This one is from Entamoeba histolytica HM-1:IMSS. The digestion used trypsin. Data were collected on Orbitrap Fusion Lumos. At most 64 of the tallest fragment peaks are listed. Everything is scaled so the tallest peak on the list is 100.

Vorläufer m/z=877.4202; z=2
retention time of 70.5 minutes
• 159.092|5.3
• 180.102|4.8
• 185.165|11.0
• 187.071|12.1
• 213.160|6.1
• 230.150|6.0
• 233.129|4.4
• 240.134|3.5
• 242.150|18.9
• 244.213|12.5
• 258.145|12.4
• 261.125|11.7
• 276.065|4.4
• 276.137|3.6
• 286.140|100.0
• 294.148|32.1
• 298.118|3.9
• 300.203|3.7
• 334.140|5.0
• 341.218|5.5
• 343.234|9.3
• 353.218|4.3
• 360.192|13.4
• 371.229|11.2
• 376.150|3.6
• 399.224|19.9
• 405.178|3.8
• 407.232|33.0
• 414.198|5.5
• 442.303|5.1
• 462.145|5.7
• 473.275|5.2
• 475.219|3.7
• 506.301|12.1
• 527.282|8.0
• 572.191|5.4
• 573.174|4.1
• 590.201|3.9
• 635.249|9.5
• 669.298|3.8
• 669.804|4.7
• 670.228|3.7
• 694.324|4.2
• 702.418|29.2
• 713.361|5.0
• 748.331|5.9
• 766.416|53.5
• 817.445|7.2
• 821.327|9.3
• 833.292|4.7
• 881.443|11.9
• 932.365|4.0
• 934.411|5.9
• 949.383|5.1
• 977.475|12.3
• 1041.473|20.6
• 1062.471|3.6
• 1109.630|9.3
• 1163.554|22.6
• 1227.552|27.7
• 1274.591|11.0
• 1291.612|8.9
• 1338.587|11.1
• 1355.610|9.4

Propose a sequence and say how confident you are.
ADVIQWC[Carbamidomethyl]DPYVIM[Oxidation]K (99%)

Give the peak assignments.
159.09	imm(W)
185.17	VI-CO internal
187.07	b2
213.16	VI internal
230.15	y2-CH4SO
233.13	PY-CO internal
242.15	IQ internal
258.15	a3
261.13	PY internal
276.07	C[Carbamidomethyl]D internal
276.14	y2-H2O
286.14	b3
294.15	y2
341.22	VIQ internal
343.23	y3-CH4SO
360.19	PYV internal
371.23	a4
376.15	DPY internal
399.22	b4
407.23	y3
442.30	y4-CH4SO
462.15	WC[Carbamidomethyl]D internal
473.28	PYVI internal
475.22	DPYV internal
506.30	y4
527.28	b5
590.20	QWC[Carbamidomethyl]D internal
669.30	y10-H2O^2
669.80	y10-H2O^2 13C
702.42	y6-CH4SO
713.36	b6
766.42	y6
817.45	y7-CH4SO
881.44	y7
977.48	y8-CH4SO
1041.47	y8
1163.55	y9-CH4SO
1227.55	y9
1291.61	y10-CH4SO
1338.59	y10-NH3
1355.61	y10

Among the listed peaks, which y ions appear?
y2, y3, y4, y6, y7, y8, y9 and y10.